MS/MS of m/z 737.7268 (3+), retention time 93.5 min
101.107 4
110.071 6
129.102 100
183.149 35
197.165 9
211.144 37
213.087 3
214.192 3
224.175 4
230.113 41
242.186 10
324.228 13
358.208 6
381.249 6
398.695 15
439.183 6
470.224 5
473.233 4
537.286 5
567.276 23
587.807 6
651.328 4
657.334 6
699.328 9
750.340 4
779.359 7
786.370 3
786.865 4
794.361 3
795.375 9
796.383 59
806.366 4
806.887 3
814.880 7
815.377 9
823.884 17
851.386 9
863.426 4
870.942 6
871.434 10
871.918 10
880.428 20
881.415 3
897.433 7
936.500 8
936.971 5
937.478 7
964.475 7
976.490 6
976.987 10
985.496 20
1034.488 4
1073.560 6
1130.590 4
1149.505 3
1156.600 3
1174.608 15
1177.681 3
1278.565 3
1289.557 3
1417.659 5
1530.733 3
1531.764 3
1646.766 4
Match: KIPLLGPTLEDHTPPEDKPN (secure, 99%)
Modified residues: none | Formula: C99H159N25O32 | Monoisotopic mass: 2210.1583 Da | Error: +0.1 ppm | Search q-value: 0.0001 | Organism: Saccharomyces cerevisiae | Residues the ladder does not order: K1-I2, P7-L9, P15-E16, P19-N20
Peak labels: 796.383 = y7, 230.113 = y2, 211.144 = IP internal, 183.149 = IP-CO internal, 567.276 = PPEDK internal, 880.428 = y16++, 985.496 = y18++, 823.884 = y15++, 398.695 = y7++, 324.228 = IPL internal, 976.987 = y18-NH3++, 871.918 = y16-NH3++, 242.186 = b2, 699.328 = y6, 815.377 = y15-NH3++, 795.375 = y14++, 814.880 = y15-H2O++, 937.478 = y17++ 13C, 897.433 = y8, 779.359 = y7-NH3, 657.334 = y18+++, 381.249 = PLLG internal, 110.071 = imm(H), 976.490 = y18-H2O++, 439.183 = PPED internal, 358.208 = y3, 470.224 = PEDK internal, 936.971 = y17++, 224.175 = b2-H2O, 1034.488 = y9, 473.233 = y4, 1646.766 = y15, 101.107 = a1, 786.865 = y14-NH3++, 1177.681 = b11, 786.370 = y14-H2O++, 213.087 = y2-NH3, 1149.505 = y10, 1278.565 = y11, 214.192 = a2

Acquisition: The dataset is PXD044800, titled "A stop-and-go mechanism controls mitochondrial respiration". Taxonomy: Saccharomyces cerevisiae. Sample details: material: mitochondria. Proteolysis was carried out with trypsin. The mass spectrometer was Orbitrap Exploris 480.